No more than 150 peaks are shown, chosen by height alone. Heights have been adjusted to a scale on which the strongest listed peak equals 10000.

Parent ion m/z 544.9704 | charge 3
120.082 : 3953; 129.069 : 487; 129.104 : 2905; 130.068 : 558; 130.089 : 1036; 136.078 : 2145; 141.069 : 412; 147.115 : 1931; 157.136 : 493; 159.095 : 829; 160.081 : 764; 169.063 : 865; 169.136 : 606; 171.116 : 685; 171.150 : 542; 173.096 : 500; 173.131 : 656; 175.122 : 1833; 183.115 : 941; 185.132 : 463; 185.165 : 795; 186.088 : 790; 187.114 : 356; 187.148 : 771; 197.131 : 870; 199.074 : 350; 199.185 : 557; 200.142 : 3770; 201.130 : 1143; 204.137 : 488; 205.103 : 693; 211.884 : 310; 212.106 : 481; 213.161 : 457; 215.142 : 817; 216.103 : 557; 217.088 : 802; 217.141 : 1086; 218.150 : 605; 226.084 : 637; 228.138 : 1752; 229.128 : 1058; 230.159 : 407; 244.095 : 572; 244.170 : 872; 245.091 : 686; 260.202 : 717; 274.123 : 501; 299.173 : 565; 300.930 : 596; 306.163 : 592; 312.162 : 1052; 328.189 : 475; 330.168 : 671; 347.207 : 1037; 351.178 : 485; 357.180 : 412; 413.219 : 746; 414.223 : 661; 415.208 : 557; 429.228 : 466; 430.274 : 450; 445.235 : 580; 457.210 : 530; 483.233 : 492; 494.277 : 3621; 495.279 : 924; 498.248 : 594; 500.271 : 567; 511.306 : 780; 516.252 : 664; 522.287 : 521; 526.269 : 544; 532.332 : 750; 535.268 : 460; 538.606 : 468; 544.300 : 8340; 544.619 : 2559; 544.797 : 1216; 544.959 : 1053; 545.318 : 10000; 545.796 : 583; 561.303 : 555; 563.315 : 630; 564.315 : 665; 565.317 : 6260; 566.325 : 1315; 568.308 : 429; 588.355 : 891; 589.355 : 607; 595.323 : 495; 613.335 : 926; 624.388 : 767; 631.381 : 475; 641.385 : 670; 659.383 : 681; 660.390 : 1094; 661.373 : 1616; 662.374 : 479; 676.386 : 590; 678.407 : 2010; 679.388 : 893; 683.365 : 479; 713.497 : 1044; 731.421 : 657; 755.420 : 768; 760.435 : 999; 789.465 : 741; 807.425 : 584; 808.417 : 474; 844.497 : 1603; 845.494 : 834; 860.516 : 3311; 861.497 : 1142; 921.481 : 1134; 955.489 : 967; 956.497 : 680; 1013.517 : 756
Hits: {"IGNQSLVNELAFTAR": "99%"}
Formula: C71H117N21O23 | Bonds covered: 10 of 14 | Organism: Homo sapiens | Specificity: one end was not made by the enzyme
Ions assigned: {"120.082": "imm(F)", "171.116": "b2", "175.122": "y1", "229.128": "y2-17", "347.207": "y3", "357.180": "internal NEL", "413.219": "b4", "483.233": "b5-17", "494.277": "y4", "495.279": "y4 iso1", "565.317": "y5", "566.325": "y5 iso1", "595.323": "b6-18", "613.335": "b6", "660.390": "y6-18", "661.373": "y6-17", "662.374": "y6-17 iso1", "678.407": "y6", "807.425": "y7", "808.417": "b8-18", "921.481": "y8", "955.489": "b9", "956.497": "b9 iso1"}

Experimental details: The analysed material came from Homo sapiens. Recorded for this sample: strain: HK-2; material: cells; treatment: sodium oxalate. Protease for the digest: trypsin. Fragmentation was carried out by HCD, with Q Exactive as the instrument.